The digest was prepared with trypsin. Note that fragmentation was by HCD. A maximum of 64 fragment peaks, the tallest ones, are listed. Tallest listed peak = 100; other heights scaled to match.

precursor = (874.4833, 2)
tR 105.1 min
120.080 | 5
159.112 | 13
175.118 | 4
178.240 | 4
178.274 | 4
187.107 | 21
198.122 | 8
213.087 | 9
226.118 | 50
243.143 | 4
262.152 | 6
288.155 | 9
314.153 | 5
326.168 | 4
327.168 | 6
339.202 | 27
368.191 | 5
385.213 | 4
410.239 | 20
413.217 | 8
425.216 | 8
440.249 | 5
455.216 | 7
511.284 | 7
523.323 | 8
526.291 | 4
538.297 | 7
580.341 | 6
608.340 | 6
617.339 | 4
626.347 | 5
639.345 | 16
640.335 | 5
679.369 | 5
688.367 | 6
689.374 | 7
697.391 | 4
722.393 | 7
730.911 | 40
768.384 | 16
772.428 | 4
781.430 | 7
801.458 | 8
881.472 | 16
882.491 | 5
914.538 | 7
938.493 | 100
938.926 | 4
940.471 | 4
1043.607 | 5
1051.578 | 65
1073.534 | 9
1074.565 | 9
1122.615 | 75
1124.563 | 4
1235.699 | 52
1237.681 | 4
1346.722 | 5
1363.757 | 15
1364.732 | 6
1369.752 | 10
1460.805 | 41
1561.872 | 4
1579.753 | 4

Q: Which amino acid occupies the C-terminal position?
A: R, that is, arginine.

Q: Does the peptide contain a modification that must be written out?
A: Negative.

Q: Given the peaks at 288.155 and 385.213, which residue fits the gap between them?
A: The difference is 97.058, which corresponds to proline (P), residue mass 97.053.

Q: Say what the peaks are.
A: a2 at 159.112, y1 at 175.118, b2 at 187.107, int. PQ-CO at 198.122, int. PQ at 226.118, y2 at 262.152, b3 at 288.155, int. TPQ at 327.168, int. PQL at 339.202, b4 at 385.213, int. PQLA at 410.239, y3 at 425.216, int. TPQL at 440.249, int. PQLAL at 523.323, y9++ at 526.291, y4 at 538.297, int. PQLALG at 580.341, b6-H2O at 608.340, b6 at 626.347, y5 at 639.345, b7-H2O at 679.369, b7 at 697.391, y13-NH3++ at 722.393, y13++ at 730.911, y6 at 768.384, y14-H2O++ at 772.428, y14++ at 781.430, y7 at 881.472, y8 at 938.493, y9 at 1051.578, y10 at 1122.615, y11 at 1235.699, y12-NH3 at 1346.722, y12 at 1363.757, y13 at 1460.805, y14 at 1561.872

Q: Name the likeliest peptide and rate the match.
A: SVTPQLALGLETLYSR
Chance of being right: 99%

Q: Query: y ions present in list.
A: y1, y2, y3, y4, y5, y6, y7, y8, y9, y10, y11, y12, y13 and y14.